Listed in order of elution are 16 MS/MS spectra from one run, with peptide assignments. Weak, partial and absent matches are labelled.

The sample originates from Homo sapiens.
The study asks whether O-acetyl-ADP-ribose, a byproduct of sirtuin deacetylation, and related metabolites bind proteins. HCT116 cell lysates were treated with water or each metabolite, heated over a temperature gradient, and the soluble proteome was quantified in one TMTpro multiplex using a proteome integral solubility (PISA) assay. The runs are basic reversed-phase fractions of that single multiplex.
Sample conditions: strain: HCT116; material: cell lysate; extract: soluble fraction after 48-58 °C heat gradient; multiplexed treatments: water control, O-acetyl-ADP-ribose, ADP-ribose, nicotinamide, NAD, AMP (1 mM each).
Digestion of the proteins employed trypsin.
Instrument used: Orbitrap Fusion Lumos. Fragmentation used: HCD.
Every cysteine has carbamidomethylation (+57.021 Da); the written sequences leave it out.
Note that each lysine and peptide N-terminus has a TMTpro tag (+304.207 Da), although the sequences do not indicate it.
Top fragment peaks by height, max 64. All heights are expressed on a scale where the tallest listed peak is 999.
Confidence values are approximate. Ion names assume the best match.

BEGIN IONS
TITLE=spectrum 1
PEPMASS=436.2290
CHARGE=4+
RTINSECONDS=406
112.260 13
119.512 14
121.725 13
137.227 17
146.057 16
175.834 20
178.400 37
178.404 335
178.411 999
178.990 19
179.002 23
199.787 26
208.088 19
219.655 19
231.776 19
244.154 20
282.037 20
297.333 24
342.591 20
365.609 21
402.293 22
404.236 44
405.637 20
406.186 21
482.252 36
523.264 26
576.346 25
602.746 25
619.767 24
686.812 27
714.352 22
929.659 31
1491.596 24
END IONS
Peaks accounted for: none made
Peptide: no reliable match

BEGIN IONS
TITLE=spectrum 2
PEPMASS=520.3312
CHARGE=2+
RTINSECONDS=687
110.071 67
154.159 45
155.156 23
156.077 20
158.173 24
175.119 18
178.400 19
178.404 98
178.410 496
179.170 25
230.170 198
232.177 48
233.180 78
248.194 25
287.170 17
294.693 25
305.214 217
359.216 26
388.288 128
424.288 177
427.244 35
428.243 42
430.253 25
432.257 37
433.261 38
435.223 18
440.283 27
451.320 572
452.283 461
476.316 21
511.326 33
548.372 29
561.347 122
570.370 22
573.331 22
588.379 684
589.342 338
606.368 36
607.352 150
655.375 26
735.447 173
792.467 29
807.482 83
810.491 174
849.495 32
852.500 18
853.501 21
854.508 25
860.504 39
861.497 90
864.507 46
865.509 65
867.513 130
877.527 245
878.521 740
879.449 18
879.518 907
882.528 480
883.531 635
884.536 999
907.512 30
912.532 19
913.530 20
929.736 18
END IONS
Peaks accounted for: none made
Peptide: no confident match

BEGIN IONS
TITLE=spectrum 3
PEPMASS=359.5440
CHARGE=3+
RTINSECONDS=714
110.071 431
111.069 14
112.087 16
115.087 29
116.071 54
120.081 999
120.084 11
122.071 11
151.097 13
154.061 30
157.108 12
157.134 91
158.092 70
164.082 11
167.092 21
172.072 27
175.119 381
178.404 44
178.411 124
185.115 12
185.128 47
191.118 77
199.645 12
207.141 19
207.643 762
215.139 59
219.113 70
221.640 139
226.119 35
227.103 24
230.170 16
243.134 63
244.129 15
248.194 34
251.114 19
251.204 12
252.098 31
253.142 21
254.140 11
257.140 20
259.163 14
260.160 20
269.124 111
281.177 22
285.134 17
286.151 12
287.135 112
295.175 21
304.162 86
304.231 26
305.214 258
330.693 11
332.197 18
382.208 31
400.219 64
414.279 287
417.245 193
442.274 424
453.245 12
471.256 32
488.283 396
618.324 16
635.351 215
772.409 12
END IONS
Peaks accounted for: none made
Peptide: not identified

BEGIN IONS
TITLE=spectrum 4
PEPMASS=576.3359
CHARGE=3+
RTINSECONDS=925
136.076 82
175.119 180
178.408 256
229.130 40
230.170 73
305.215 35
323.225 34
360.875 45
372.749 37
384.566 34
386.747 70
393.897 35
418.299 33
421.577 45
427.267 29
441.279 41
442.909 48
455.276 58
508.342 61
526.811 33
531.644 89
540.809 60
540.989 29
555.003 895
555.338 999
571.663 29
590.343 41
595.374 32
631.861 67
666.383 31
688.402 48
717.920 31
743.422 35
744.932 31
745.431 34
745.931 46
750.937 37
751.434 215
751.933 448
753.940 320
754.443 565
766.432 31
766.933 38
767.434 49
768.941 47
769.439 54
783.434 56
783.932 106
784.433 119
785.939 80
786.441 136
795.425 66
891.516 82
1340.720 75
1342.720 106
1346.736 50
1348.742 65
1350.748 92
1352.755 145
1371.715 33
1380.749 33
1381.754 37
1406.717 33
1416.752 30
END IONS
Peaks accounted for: none made
Peptide: unidentified

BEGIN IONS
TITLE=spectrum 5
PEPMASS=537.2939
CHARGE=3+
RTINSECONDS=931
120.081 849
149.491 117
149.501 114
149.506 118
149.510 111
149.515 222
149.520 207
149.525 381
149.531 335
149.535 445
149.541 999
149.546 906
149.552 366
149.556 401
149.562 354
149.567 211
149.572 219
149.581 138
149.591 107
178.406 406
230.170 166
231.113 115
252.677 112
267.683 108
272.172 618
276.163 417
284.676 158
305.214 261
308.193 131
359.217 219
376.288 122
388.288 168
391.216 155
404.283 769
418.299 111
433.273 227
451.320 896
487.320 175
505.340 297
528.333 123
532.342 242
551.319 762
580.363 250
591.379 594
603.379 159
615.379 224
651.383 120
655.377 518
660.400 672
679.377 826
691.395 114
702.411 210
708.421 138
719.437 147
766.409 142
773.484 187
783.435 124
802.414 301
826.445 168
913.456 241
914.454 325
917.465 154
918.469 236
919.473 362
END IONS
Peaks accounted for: none made
Peptide: unknown

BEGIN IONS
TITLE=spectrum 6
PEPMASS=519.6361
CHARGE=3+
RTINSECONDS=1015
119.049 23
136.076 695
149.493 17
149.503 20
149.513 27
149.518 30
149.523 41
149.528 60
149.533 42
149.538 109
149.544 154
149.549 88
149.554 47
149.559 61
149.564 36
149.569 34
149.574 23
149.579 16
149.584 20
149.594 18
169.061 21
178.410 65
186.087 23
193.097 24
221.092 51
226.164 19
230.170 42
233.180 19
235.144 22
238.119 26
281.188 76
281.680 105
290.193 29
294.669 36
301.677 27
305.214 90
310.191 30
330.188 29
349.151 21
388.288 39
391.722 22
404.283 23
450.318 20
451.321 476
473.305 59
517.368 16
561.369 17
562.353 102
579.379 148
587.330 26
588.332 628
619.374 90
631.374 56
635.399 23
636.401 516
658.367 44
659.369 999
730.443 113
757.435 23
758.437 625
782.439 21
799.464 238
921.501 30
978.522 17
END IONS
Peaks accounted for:
ion	m/z
y1	451.321
y1++	226.164
y2	579.379
y2++	290.193
y3	636.401
y4	799.464
b2	473.305
b3	588.332
b4	659.369
b5	758.437
b6	921.501
b7	978.522
y2-H2O	561.369
y2-NH3	562.353
y2-NH3++	281.680
y3-NH3	619.374
y3-NH3++	310.191
y4-NH3	782.439
y4-NH3++	391.722
a4	631.374
a5	730.443
GQ internal	186.087
YG-CO internal	193.097
YG internal	221.092
YGQ internal	349.151
imm(Y)	136.076
intact tag	305.214
Peptide: PADAVYGQK
Assignment confidence: fairly high
Runners-up: none in contention

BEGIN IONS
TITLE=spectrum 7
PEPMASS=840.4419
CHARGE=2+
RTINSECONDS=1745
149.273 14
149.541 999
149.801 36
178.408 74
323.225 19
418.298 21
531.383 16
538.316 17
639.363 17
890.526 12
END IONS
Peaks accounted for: none made
Peptide: unidentified

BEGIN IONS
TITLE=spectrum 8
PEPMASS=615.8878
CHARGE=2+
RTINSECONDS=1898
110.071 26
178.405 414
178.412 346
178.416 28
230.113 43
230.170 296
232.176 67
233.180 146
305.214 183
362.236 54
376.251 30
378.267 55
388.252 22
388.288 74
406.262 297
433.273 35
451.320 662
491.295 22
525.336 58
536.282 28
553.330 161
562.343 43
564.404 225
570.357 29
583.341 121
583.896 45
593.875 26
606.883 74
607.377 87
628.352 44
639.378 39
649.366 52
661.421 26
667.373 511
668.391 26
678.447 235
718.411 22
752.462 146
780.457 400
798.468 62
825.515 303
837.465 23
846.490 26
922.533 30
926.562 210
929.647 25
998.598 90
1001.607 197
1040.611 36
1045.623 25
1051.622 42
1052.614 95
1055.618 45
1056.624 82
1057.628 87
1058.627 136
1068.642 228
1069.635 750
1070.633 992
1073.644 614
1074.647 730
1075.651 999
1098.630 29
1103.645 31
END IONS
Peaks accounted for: none made
Peptide: no confident match

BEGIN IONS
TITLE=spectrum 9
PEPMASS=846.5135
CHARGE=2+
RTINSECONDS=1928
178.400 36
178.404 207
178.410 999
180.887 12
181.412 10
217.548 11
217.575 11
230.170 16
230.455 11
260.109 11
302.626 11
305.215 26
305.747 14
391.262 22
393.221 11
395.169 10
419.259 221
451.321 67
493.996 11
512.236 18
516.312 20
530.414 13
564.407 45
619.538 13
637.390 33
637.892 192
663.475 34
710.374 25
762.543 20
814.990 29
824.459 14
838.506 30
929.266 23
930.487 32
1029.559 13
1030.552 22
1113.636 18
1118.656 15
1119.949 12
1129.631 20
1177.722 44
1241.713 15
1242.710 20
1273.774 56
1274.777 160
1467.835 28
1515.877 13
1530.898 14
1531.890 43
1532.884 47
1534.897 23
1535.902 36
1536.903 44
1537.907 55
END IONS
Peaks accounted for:
ion	m/z
y1	451.321
y2	564.407
y3	663.475
y4	762.543
y9	1273.774
y9++	637.390
b1	419.259
b2	516.312
b6	930.487
b7	1029.559
b9	1241.713
a1	391.262
intact tag	305.215
b9 isotope	1242.710
Peptide: NPPSTEVVIK
Assignment confidence: fairly high
Runners-up: none in contention

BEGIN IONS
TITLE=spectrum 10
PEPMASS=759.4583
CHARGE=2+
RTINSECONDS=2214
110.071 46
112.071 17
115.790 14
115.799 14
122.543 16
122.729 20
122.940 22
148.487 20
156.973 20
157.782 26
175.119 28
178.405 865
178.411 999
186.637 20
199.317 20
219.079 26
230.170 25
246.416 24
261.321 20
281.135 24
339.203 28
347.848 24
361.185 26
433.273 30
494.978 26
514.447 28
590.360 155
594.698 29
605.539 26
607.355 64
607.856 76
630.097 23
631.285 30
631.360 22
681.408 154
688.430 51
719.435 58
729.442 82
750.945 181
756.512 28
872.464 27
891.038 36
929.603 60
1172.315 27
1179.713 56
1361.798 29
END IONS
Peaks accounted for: none made
Peptide: none found

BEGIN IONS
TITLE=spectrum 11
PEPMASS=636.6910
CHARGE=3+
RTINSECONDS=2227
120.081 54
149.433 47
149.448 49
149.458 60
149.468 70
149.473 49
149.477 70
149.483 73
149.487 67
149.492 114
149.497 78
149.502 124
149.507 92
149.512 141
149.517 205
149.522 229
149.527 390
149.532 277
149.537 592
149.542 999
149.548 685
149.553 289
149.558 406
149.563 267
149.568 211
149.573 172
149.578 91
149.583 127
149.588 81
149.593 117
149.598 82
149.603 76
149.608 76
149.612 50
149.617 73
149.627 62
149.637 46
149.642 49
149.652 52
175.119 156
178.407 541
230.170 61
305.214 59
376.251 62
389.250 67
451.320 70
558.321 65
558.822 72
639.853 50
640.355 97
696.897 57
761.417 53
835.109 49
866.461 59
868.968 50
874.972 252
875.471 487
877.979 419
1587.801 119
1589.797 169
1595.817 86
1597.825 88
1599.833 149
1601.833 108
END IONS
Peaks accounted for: none made
Peptide: no peptide assigned

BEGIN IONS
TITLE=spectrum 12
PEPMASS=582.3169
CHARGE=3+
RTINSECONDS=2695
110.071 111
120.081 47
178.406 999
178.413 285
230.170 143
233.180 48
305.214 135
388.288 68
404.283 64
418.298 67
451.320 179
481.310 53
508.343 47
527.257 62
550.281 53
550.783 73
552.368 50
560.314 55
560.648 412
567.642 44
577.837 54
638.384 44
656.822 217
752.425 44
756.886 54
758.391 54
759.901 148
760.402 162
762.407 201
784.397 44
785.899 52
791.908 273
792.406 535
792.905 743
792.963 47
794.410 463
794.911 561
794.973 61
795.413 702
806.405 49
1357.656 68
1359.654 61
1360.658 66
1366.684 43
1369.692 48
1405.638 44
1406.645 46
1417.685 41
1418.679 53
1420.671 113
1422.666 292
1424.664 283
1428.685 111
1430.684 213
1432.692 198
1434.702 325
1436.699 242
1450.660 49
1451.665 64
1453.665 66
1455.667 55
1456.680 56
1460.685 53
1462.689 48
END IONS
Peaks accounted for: none made
Peptide: unknown

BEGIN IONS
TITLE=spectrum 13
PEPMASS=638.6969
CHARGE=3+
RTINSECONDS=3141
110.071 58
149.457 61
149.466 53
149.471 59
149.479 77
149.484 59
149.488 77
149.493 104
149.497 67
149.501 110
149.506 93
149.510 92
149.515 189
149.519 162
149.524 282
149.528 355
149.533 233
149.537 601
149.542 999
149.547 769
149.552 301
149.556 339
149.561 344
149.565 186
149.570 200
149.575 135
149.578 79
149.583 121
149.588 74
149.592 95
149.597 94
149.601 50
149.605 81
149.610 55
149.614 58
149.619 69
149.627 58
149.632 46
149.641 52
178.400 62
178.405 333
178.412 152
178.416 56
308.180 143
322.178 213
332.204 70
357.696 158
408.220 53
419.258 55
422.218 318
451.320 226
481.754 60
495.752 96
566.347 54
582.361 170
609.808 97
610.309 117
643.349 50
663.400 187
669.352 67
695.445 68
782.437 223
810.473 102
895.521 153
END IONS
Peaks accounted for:
ion	m/z
y1	451.320
y2	566.347
y3	663.400
y3++	332.204
b1	419.258
b3	669.352
b4	782.437
b5	895.521
Peptide: NYSLLIDQPDK
Assignment confidence: medium
Runners-up: none in contention

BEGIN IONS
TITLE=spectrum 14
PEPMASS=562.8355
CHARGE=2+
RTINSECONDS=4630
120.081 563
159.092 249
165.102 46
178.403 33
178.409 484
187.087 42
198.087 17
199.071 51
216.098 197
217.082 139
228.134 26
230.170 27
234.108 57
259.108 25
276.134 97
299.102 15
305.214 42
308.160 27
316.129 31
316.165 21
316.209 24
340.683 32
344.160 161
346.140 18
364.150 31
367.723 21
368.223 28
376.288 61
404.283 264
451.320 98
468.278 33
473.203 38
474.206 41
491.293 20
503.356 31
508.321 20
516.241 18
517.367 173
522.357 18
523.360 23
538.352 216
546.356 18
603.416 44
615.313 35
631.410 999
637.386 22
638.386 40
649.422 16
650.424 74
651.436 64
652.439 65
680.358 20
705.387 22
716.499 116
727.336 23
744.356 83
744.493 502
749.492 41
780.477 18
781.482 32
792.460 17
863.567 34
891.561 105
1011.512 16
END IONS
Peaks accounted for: none made
Peptide: unidentified

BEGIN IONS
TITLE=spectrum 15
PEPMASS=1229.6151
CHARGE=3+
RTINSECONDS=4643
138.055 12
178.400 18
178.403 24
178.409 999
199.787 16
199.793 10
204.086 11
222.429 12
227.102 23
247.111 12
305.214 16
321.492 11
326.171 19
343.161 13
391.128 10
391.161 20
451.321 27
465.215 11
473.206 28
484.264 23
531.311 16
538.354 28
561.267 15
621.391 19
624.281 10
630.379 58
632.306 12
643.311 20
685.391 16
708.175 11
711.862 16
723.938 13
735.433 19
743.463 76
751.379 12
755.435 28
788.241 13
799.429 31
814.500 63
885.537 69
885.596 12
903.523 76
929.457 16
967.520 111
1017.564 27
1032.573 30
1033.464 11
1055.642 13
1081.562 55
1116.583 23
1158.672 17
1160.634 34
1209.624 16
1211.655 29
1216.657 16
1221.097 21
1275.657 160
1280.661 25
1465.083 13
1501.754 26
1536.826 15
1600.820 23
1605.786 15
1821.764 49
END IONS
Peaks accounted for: none made
Peptide: not identified

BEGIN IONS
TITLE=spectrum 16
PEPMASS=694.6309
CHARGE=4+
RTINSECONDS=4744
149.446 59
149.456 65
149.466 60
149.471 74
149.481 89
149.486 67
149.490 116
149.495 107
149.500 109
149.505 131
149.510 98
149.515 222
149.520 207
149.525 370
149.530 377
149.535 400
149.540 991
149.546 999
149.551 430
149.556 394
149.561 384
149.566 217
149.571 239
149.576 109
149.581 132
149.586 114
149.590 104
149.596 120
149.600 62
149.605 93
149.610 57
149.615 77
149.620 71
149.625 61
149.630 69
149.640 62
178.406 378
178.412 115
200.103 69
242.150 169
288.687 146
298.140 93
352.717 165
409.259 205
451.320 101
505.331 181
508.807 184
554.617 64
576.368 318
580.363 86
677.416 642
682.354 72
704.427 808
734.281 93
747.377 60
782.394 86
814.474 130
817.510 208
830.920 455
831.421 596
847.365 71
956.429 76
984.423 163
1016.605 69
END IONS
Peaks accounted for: none made
Peptide: none found